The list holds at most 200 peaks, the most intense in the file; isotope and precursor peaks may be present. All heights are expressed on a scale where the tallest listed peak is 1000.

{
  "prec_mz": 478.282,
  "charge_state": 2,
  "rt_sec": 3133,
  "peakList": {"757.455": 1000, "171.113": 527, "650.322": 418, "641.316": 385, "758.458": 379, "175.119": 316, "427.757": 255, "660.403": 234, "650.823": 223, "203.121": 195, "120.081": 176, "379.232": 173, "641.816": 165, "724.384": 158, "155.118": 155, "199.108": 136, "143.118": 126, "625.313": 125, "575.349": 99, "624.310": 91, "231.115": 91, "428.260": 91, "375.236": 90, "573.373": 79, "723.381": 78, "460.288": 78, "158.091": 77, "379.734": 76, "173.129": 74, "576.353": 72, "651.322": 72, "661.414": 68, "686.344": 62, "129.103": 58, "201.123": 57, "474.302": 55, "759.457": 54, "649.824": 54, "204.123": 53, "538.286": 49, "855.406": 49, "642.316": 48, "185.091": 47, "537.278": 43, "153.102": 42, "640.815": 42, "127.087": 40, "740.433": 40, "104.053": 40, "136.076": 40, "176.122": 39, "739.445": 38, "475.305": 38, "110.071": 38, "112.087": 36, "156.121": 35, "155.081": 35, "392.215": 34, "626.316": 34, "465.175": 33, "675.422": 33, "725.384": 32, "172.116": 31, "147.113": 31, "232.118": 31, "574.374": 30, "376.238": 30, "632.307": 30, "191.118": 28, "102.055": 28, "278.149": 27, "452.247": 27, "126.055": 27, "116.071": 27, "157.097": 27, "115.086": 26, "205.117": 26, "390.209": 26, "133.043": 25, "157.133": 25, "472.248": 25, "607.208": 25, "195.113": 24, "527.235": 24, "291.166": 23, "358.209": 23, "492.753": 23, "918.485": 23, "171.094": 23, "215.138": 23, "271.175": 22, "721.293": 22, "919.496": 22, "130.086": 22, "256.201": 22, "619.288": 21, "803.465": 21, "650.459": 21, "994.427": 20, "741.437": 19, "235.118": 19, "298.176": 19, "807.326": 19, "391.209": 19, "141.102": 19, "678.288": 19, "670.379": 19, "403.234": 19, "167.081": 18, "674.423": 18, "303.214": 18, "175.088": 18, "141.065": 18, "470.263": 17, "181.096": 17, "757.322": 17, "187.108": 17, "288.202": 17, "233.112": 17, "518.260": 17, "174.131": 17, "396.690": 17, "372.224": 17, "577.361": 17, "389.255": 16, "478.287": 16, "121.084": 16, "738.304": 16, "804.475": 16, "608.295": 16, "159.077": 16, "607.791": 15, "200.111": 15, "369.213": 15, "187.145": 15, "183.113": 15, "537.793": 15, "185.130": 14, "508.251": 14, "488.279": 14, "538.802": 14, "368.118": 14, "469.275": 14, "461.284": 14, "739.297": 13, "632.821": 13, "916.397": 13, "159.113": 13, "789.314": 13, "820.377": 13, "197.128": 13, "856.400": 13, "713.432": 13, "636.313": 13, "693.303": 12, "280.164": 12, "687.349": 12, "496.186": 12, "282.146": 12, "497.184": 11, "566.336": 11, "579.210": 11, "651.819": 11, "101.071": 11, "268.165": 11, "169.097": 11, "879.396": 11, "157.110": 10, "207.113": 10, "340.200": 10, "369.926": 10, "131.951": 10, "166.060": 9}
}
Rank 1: TPPSLATLR
Certainty: 99%
Not ruled out: none found
PTMs: none | Molecular formula: C42H74N12O13 | Matched intensity: 45% | Cleavages seen: 8 of 8 | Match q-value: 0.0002 | Species: Cupriavidus metallidurans | Order not fixed by the main ion series: none
Peak identities: 757.455 is y7, 171.113 is a2, 758.458 is y7 M+1, 175.119 is y1, 427.757 is y8++, 660.403 is y6, 379.232 is y7++, 199.108 is b2, 428.260 is y8++ M+1, 573.373 is y5, 460.288 is y4, 158.091 is y1-NH3, 379.734 is y7++ M+1, 173.129 is internal SL-CO, 201.123 is internal SL, 759.457 is y7 M+2, 185.091 is internal PS, 740.433 is y7-NH3, 176.122 is y1 M+1, 739.445 is y7-H2O, 112.087 is R-NH3 immonium, 172.116 is a2 M+1, 574.374 is y5 M+1, 278.149 is b3-H2O, 157.097 is internal PS-CO, 157.133 is internal LA-CO, 195.113 is internal PP, 215.138 is internal TL, 271.175 is y2-NH3, 741.437 is y7-NH3 M+1, 298.176 is internal PSL, 167.081 is internal PS-H2O, 470.263 is internal PSLAT, 181.096 is b2-H2O, 288.202 is y2, 174.131 is internal SL-CO M+1, 372.224 is y3-NH3, 389.255 is y3, 200.111 is b2 M+1, 369.213 is internal PSLA, 187.145 is internal TL-CO, 183.113 is internal SL-H2O, 185.130 is internal LA, 469.275 is p-H2O++, 197.128 is internal TL-H2O, 280.164 is internal PSL-H2O, 282.146 is internal PPS, 268.165 is a3
Likely interfering peptide: VMVSFGTGR [z=2] - 231.115 is b2, 390.209 is y4, 537.278 is y5, 624.310 is y6, 723.381 is y7

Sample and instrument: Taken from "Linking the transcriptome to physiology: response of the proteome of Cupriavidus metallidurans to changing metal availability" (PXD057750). The material is from Cupriavidus metallidurans CH34. Experimental condition: medium: Tris-buffered mineral salt medium with sodium gluconate. Enzymatic digestion was performed using trypsin. Instrument and fragmentation method: Orbitrap Exploris 480, HCD.